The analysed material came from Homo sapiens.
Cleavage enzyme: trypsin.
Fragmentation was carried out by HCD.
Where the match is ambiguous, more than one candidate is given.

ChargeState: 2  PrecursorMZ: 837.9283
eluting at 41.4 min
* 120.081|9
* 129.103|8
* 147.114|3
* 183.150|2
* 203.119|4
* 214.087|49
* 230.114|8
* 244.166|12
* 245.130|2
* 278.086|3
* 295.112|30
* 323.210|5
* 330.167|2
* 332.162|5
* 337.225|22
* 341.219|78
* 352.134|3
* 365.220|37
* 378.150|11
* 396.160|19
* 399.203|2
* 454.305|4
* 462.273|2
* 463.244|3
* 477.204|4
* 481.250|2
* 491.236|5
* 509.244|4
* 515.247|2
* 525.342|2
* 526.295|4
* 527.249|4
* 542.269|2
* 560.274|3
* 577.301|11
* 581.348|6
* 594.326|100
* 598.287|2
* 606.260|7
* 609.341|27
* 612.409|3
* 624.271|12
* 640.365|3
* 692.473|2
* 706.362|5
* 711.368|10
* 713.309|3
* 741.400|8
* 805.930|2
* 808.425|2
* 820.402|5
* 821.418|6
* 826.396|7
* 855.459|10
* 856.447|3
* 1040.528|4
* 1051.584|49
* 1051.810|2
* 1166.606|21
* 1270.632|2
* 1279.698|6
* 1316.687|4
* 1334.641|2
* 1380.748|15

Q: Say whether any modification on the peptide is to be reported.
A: Yes. Modification list: oxidation on M2.

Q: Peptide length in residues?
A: 15 residues long.

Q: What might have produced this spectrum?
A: FM(+15.99)TLDPVSQDALPPK
Confidence: 0.99

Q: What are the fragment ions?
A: 147.114 is y1, 244.166 is y2, 341.219 is y3, 454.305 is y4, 525.342 is y5, 640.365 is y6, 855.459 is y8, 1051.584 is y10, 526.295 is y10++, 1166.606 is y11, 1279.698 is y12, 1380.748 is y13, 295.112 is b2, 396.160 is b3, 509.244 is b4, 624.271 is b5, 820.402 is b7, 1334.641 is b12, 129.103 is y1-H2O, 323.210 is y3-H2O, 332.162 is b3-CH4SO, 378.150 is b3-H2O, 491.236 is b4-H2O, 560.274 is b5-CH4SO, 606.260 is b5-H2O, 1270.632 is b12-CH4SO, 481.250 is a4, 805.930 is precursor-CH4SO++, 330.167 is TLD internal, 477.204 is M(+15.99)TLD internal, 527.249 is PVSQD internal, 598.287 is PVSQDA internal, 120.081 is F immonium

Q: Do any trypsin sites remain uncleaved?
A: Count: 0.

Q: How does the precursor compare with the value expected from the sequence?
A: Calculated m/z 837.9240 implies an error of +5.1 ppm.

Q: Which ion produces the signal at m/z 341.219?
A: The signal at m/z 341.219 is annotated y3: the last 3 residues (PPK), charge 1+.